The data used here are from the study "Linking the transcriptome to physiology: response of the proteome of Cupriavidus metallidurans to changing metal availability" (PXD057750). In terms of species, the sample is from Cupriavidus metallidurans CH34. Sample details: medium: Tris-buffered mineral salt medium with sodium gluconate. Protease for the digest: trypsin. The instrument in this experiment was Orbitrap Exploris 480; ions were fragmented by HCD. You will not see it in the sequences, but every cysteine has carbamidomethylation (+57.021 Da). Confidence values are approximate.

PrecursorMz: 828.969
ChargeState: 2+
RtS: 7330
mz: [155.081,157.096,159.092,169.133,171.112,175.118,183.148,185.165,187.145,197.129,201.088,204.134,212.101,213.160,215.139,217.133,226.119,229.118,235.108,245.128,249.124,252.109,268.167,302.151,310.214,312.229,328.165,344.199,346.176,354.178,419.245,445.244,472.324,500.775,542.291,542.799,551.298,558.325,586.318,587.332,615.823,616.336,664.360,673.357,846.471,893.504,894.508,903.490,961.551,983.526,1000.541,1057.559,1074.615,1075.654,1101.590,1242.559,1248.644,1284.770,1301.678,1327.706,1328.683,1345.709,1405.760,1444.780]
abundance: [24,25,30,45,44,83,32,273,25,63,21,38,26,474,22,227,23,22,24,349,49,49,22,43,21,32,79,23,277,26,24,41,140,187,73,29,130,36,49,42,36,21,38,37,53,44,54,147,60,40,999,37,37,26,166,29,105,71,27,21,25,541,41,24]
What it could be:
#1 LVVPFTPGGTTDILAR - 99%
Modifications: none
Matched intensity: 79%
Backbone bonds with an ion: 8 of 15
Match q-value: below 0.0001
Source protein: Extra-cytoplasmic solute receptor protein (bug, Q1LEF5)
Protein positions: 38-53
Order not shown by the fragments: L1-V2, P4-F5, G9-D12, I13-A15
Annotated peaks: 155.08: internal-PG, 169.13: internal-VP-CO, 175.12: y1, 185.17: a2, 197.13: internal-VP, 212.10: internal-PGG, 213.16: b2, 217.13: internal-PF-CO, 229.12: internal-DI, 245.13: internal-PF, 249.12: internal-FT, 312.23: b3, 328.17: internal-PFT-H2O, 344.20: internal-VPF, 346.18: internal-PFT, 445.24: internal-VPFT, 472.32: y4, 500.78: y10++, 542.29: y11-H2O++, 551.30: y11++, 615.82: y12-H2O++, 664.36: y13-H2O++, 673.36: y13++, 846.47: y8, 903.49: y9, 1000.54: y10, 1101.59: y11, 1327.71: y13-H2O, 1328.68: y13-NH3, 1345.71: y13, 1444.78: y14